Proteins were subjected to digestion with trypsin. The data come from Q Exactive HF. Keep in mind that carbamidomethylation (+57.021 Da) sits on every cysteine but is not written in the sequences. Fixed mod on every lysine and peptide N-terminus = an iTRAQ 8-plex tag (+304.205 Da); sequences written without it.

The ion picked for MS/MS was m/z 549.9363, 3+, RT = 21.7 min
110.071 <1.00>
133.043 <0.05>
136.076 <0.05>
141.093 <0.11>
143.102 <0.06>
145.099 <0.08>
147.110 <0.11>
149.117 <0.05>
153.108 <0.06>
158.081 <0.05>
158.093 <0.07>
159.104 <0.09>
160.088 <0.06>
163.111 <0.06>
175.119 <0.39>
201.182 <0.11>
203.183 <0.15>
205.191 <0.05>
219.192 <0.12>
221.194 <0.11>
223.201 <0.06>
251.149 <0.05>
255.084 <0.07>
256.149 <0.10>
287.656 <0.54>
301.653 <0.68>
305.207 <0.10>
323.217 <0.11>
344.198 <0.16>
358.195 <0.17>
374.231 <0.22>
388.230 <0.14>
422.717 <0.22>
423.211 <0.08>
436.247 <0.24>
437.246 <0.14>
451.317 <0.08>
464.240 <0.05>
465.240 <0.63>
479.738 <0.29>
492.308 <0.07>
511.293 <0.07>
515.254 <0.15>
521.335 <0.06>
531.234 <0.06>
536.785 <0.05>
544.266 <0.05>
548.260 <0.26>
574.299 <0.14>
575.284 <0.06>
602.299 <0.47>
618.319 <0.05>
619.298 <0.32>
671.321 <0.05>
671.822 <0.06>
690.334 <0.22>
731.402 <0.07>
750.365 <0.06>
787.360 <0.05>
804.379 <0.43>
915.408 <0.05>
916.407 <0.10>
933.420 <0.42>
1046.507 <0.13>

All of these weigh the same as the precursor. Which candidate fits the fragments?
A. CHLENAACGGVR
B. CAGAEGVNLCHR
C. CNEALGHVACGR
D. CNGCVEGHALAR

Option A: CHLENAACGGVR. In terms of matched b and y ions, the counts are 15 for A, 2 for B, 2 for C and 2 for D.

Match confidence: firm, 99%
Annotated peaks: imm(H) 110.071; b2++ 301.653; b1 465.240; b2 602.299; y8 804.379; y9 933.420; y1 175.119; y6 619.298; b5++ 479.738; y5 548.260; b4++ 422.717; y7 690.334; b3++ 358.195; b6++ 515.254; a2 574.299; y4 388.230; a1 437.246; y10 1046.507; y1-NH3 158.093; y5-NH3 531.234; imm(C(cam)) 133.043; HL internal 251.149; y9-H2O 915.408; precursor-NH3+++ 544.266